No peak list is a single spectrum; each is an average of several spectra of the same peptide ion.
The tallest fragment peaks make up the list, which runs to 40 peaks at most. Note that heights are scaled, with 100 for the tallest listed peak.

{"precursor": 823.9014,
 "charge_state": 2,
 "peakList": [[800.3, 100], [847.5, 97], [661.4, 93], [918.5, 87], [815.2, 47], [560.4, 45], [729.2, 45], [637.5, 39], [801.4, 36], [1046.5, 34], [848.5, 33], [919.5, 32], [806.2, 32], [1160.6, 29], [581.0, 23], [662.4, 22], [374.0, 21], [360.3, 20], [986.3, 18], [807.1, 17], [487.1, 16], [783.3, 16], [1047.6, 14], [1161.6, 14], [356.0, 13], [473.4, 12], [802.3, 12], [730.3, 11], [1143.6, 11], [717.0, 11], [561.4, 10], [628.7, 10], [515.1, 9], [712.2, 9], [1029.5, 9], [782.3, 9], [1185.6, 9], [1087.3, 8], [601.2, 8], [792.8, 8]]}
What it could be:
  C(pyrocam)TELNQAWTSLGKR [0.99]
Mods: cyclised carbamidomethylation on C1; Calculated monoisotopic mass: 1645.7882 Da; Protein match: Spectrin alpha chain, non-erythrocytic 1 (Sptan1, P16086); Order not fixed by the main ion series: C1-E3, G12-R14
Peak annotations:
- 360.3: y3
- 473.4: y4
- 560.4: y5
- 661.4: y6
- 847.5: y7
- 918.5: y8
- 1046.5: y9
- 1160.6: y10
- 581.0: y10^2
- 637.5: y11^2
- 374.0: b3
- 487.1: b4
- 601.2: b5
- 729.2: b6
- 800.3: b7
- 986.3: b8
- 1087.3: b9
- 1029.5: y9-NH3
- 1143.6: y10-NH3
- 356.0: b3-H2O
- 712.2: b6-NH3
- 782.3: b7-H2O
- 783.3: b7-NH3
- 815.2: precursor-H2O^2
- 561.4: y5 isotope
- 662.4: y6 isotope
- 730.3: b6 isotope
- 801.4: b7 isotope
- 848.5: y7 isotope
- 919.5: y8 isotope
- 1047.6: y9 isotope
- 1161.6: y10 isotope

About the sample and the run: The sample was sourced from Rattus norvegicus. The method of fragmentation was CID. Fragment tolerance: 0.5 m/z.